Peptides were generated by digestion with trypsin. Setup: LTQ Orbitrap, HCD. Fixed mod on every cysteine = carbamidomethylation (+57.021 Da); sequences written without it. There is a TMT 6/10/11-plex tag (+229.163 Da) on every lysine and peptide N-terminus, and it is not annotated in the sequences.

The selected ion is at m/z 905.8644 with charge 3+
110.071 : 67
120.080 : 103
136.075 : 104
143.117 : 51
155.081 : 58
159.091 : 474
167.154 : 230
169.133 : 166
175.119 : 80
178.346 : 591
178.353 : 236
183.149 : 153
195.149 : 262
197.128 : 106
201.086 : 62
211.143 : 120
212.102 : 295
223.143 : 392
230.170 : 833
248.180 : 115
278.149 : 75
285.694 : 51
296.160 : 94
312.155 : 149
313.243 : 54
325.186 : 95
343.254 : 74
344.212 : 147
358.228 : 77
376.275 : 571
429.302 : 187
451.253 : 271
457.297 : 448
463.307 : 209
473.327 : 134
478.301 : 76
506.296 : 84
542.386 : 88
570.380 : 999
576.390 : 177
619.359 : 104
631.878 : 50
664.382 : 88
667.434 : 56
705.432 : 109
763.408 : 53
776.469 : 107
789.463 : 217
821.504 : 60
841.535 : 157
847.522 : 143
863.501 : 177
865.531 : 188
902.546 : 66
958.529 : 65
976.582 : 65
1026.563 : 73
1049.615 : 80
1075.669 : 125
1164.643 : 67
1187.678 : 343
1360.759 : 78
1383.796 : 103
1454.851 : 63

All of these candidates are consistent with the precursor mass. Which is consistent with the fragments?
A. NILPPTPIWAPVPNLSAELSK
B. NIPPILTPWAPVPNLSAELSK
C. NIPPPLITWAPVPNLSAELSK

Option A.

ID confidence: 0.99
Identified fragments:
ion	m/z
imm W	159.091
internal PV-CO	169.133
internal LP-CO	183.149
internal PV	197.128
internal AE	201.086
internal LP	211.143
internal PN	212.102
intact tag	230.170
internal PPT-H2O	278.149
internal PPT	296.160
internal PNL	325.186
b1	344.212
y1	376.275
a2	429.302
b2	457.297
y2	463.307
internal PPTPI	506.296
a3	542.386
b3	570.380
y3	576.390
internal PIWAPV	664.382
b4	667.434
y4	705.432
y5	776.469
b6-H2O	847.522
y6	863.501
b6	865.531
y7	976.582
b8	1075.669
y9	1187.678
y11	1383.796